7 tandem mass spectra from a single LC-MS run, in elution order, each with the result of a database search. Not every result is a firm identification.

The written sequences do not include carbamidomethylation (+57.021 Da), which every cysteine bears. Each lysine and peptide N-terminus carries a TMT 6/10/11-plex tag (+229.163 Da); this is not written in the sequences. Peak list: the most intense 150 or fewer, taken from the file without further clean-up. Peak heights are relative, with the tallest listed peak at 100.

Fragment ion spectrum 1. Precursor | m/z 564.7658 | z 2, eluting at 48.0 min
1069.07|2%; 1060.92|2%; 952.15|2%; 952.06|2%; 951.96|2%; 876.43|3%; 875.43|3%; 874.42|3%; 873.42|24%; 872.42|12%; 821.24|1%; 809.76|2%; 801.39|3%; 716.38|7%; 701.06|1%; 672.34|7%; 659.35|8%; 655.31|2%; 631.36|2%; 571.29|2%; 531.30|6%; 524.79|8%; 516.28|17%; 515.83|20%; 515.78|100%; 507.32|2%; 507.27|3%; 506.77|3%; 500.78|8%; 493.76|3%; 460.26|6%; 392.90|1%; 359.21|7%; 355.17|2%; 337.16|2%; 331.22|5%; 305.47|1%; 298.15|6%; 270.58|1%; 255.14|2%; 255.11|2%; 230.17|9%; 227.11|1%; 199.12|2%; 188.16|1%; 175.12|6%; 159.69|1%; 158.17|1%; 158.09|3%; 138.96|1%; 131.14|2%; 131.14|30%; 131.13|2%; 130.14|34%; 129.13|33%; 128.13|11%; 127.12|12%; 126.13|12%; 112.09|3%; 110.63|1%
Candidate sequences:
* ETAQGAS(ph)R: medium, 80%
* other: very low, 20%
Explained peaks: 175.12: y1, 359.21: b1, 460.26: b2, 531.30: b3, 659.35: b4, 716.38: b5, 158.09: y1-NH3, 571.29: y6-H3PO4, 672.34: y7-H3PO4, 331.22: a1, 631.36: a4, 515.78: precursor-H3PO4^2+, 112.09: R-NH3 immonium, 230.17: tag ion, 126.13: reporter ion, 127.12: reporter ion, 128.13: reporter ion, 129.13: reporter ion, 130.14: reporter ion, 131.13: reporter ion, 131.14: reporter ion, 131.14: reporter ion, 516.28: precursor-H3PO4^2+ M+1

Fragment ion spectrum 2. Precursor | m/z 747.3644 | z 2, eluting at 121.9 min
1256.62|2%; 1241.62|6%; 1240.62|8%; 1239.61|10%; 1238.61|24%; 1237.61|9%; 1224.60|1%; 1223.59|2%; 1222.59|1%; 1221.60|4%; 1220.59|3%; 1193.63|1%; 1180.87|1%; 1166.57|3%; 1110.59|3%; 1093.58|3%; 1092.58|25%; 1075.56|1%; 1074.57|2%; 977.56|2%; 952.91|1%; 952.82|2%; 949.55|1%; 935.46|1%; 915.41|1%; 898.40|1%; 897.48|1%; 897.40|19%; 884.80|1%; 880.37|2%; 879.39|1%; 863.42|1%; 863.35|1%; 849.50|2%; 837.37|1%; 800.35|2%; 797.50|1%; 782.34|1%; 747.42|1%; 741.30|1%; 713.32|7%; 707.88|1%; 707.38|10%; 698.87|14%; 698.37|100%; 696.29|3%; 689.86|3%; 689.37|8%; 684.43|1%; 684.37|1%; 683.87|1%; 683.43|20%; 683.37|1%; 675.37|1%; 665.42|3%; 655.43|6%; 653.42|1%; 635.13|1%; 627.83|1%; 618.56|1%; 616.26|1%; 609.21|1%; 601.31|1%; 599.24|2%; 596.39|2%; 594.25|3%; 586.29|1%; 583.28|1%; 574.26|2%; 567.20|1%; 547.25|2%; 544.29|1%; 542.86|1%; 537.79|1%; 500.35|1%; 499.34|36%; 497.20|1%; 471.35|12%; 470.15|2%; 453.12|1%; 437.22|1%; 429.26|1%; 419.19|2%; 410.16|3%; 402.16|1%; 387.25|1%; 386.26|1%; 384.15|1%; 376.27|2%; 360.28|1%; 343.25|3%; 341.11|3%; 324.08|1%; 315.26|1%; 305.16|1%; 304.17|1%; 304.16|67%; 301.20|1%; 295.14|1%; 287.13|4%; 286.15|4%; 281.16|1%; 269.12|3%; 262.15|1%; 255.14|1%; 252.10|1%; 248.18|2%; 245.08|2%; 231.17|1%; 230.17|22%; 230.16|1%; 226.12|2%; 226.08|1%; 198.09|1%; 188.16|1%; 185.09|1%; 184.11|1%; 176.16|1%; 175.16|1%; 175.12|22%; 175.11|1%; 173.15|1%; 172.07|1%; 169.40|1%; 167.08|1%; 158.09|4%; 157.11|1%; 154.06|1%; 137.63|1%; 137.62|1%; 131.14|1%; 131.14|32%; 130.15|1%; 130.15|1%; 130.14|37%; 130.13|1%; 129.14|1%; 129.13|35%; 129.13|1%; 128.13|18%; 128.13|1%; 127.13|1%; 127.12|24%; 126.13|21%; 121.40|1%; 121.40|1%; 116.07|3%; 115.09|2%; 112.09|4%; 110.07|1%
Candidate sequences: no reliable match

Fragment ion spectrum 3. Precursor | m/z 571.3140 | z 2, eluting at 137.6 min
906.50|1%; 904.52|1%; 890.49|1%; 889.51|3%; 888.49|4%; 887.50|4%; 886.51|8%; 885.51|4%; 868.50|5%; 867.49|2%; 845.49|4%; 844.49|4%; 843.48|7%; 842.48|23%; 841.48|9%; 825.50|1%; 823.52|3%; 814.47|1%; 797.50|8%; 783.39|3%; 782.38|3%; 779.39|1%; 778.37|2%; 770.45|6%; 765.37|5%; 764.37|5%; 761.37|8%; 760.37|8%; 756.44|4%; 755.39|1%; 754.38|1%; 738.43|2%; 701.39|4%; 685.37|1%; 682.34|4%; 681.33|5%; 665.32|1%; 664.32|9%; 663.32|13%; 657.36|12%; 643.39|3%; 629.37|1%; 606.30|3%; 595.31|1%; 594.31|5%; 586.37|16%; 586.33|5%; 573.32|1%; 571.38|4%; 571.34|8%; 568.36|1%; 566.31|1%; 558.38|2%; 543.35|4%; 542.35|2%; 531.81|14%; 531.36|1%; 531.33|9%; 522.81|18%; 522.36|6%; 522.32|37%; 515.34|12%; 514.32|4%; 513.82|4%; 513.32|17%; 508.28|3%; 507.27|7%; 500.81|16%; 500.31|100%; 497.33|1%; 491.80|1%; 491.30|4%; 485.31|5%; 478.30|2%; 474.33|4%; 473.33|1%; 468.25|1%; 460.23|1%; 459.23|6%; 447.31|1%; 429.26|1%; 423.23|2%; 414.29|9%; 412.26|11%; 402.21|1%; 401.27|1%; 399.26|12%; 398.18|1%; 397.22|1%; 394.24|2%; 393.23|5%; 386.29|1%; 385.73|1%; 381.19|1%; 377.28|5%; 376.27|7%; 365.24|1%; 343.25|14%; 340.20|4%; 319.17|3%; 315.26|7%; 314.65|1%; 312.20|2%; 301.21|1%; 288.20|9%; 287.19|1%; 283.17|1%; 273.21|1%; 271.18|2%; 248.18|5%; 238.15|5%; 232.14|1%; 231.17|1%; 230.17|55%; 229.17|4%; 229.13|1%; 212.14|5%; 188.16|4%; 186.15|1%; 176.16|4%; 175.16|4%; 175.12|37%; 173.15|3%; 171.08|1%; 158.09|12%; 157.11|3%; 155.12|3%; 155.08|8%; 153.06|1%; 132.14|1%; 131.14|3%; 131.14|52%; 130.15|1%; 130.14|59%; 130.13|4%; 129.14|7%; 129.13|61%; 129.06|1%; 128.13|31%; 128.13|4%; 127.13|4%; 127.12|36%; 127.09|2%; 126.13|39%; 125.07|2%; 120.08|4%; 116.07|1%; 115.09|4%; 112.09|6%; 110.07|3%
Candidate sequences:
* LATATS(ph)LR: low, 60%
* LATAT(ph)SLR: very low, 20%
* other: very low, 20%
The doubt is over which residue is modified.
Explained peaks under the best match: 175.12: y1, 288.20: y2, 343.25: b1, 414.29: b2, 515.34: b3, 586.37: b4, 157.11: y1-H2O, 158.09: y1-NH3, 271.18: y2-NH3, 701.39: y7-H3PO4, 497.33: b3-H2O, 568.36: b4-H2O, 756.44: b6-H3PO4, 315.26: a1, 386.29: a2, 558.38: a4, 522.32: precursor-H3PO4^2+, 112.09: R-NH3 immonium, 230.17: tag ion, 126.13: reporter ion, 127.12: reporter ion, 127.13: reporter ion, 128.13: reporter ion, 128.13: reporter ion, 129.13: reporter ion, 129.14: reporter ion, 130.13: reporter ion, 130.14: reporter ion, 130.15: reporter ion, 131.14: reporter ion, 131.14: reporter ion, 132.14: reporter ion M+1, 231.17: tag ion M+1

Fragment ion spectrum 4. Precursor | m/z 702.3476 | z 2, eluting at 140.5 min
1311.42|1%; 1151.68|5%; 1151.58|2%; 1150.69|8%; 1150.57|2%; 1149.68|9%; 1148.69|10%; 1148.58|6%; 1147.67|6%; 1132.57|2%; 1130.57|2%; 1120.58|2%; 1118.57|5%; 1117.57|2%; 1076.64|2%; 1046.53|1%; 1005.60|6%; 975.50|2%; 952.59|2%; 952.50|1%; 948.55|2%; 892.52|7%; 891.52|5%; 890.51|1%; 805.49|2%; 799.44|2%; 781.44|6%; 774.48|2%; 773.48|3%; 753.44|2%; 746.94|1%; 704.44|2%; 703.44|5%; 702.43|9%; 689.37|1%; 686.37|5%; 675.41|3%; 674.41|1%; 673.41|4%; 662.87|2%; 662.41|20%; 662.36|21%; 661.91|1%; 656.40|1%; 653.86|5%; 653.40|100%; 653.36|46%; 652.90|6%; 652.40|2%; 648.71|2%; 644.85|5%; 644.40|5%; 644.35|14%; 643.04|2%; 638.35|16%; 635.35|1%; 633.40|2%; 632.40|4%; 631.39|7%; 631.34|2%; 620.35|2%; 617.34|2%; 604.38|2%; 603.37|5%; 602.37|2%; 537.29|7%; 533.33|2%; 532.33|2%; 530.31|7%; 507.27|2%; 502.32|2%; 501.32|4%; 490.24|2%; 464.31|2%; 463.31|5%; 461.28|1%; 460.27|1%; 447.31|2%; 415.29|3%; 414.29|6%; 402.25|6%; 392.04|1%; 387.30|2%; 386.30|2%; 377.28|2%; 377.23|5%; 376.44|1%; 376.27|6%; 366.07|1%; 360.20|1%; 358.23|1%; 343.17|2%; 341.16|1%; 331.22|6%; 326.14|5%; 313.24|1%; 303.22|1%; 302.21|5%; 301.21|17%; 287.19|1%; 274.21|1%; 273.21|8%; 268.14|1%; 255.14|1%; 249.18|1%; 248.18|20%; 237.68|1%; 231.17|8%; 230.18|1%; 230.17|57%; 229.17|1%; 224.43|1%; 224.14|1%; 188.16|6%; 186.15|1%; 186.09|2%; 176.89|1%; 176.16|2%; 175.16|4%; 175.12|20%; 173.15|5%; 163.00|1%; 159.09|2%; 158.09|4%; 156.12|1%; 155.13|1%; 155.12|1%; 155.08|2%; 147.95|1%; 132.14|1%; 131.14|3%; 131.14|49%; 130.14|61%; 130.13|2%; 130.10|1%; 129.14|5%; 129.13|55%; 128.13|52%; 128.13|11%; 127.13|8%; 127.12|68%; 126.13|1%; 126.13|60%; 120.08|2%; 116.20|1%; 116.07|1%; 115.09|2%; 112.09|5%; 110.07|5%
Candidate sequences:
* TAQSS(ph)IFGQR: fairly high, 90%
* TAQS(ph)SIFGQR: very low, 5%
The doubt is over which residue is modified.
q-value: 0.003
Explained peaks under the best match: 175.12: y1, 360.20: y3, 507.27: y4, 620.35: y5, 331.22: b1, 402.25: b2, 530.31: b3, 617.34: b4, 158.09: y1-NH3, 343.17: y3-NH3, 490.24: y4-NH3, 689.37: y6-H3PO4, 975.50: y9-H3PO4, 686.37: b5-H3PO4, 799.44: b6-H3PO4, 303.22: a1, 502.32: a3, 653.36: precursor-H3PO4^2+, 112.09: R-NH3 immonium, 120.08: F immonium, 230.17: tag ion, 126.13: reporter ion, 126.13: reporter ion, 127.12: reporter ion, 127.13: reporter ion, 128.13: reporter ion, 128.13: reporter ion, 129.13: reporter ion, 129.14: reporter ion, 130.13: reporter ion, 130.14: reporter ion, 131.14: reporter ion, 131.14: reporter ion, 132.14: reporter ion M+1, 231.17: tag ion M+1, 653.86: precursor-H3PO4^2+ M+1

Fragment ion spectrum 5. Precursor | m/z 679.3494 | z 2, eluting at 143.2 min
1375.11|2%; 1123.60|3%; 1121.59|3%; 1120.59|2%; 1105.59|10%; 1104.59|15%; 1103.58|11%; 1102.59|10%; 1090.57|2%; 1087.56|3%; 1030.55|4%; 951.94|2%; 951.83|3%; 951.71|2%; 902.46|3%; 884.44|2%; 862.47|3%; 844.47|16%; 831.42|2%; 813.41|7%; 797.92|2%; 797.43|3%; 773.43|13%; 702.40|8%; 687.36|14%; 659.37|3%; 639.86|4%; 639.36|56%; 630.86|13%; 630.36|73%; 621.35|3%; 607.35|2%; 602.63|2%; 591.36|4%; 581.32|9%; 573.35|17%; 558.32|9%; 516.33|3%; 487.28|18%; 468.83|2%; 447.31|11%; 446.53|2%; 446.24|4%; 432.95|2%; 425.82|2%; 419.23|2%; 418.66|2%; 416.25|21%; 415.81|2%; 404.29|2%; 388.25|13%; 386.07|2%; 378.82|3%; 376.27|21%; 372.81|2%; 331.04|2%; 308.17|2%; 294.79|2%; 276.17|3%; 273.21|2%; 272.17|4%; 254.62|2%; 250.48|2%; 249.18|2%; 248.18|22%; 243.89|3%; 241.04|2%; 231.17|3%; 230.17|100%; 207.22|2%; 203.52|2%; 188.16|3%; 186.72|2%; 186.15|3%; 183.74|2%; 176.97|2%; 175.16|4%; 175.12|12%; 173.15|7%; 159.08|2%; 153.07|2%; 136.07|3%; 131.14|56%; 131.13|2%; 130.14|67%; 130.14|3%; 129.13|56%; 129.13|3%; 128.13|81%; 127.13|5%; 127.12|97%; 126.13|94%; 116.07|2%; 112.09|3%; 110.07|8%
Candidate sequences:
* WAAEGS(ph)AK: high, 98%
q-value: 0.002; Taxon: Chlamydomonas reinhardtii
Explained peaks: 376.27: y1, 447.31: y2, 416.25: b1, 487.28: b2, 558.32: b3, 687.36: b4, 516.33: y3-H3PO4, 573.35: y4-H3PO4, 702.40: y5-H3PO4, 773.43: y6-H3PO4, 844.47: y7-H3PO4, 813.41: b6-H3PO4, 884.44: b7-H3PO4, 388.25: a1, 659.37: a4, 630.36: precursor-H3PO4^2+, 230.17: tag ion, 126.13: reporter ion, 127.12: reporter ion, 127.13: reporter ion, 128.13: reporter ion, 129.13: reporter ion, 129.13: reporter ion, 130.14: reporter ion, 130.14: reporter ion, 131.13: reporter ion, 131.14: reporter ion, 231.17: tag ion M+1, 630.86: precursor-H3PO4^2+ M+1

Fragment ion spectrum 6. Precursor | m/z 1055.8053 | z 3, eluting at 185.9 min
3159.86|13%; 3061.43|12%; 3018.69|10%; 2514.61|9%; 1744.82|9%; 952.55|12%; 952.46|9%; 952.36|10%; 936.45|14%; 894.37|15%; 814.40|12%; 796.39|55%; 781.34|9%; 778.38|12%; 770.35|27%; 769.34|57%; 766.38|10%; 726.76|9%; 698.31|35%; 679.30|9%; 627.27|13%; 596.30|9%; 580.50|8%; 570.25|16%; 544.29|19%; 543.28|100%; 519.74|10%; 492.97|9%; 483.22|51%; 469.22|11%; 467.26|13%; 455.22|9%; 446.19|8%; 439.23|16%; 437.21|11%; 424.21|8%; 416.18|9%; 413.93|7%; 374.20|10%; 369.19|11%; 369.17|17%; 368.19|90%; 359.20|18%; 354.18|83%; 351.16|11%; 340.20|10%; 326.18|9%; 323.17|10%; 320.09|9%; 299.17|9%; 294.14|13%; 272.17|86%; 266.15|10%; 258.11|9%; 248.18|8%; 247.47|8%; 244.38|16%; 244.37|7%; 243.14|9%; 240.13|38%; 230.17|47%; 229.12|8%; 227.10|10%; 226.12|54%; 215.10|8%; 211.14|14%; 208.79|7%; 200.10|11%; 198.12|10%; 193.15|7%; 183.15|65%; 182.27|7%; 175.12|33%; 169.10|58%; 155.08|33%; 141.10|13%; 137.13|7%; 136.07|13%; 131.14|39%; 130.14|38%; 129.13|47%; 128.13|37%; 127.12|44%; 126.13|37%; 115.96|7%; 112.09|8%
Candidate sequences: unidentified

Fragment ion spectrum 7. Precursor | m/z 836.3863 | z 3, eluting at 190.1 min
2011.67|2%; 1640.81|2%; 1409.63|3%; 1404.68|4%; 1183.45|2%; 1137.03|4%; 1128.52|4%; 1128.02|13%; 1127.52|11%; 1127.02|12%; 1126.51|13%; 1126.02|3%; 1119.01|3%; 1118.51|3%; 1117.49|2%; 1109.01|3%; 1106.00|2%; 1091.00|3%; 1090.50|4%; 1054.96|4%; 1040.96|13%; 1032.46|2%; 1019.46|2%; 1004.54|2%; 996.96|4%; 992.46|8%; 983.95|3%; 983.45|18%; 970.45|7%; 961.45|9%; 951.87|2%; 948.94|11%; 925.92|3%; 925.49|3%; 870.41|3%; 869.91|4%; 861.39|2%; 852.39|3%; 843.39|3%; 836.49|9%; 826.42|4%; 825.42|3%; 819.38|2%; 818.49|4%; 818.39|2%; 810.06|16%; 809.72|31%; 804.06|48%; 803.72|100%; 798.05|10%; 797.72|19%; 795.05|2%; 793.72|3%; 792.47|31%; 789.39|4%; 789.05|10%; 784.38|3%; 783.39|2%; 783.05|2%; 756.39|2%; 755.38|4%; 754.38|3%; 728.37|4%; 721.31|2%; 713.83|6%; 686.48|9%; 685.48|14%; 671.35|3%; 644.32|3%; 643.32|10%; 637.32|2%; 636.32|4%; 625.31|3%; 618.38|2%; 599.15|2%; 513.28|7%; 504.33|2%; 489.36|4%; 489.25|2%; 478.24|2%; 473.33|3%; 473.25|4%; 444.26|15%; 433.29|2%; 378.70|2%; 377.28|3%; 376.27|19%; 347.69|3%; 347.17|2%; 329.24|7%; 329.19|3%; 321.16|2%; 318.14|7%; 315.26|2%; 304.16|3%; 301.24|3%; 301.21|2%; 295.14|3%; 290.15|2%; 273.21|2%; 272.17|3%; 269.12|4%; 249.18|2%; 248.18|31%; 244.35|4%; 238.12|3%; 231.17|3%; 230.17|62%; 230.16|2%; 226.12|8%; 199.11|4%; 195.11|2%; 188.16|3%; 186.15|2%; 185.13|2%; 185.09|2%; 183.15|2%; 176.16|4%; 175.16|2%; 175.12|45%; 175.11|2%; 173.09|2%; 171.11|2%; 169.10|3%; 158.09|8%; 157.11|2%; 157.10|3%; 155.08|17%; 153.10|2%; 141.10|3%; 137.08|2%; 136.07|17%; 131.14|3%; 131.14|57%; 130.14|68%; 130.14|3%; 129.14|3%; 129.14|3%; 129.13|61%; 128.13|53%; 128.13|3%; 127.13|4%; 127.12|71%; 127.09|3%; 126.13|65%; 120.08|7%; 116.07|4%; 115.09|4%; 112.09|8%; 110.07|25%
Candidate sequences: no peptide assigned

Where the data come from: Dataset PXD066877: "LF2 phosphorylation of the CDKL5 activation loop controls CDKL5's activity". The material is from Chlamydomonas reinhardtii. Flagella proteins separated by SDS-PAGE, in-gel trypsin digestion, TMT 6-plex labelling, high-pH reversed-phase fractionation (8 fractions) or Fe-NTA phosphopeptide enrichment; nanoLC C18 on Q Exactive Plus or Orbitrap Fusion. The proteins were cleaved with trypsin. Ion dissociation was performed by HCD.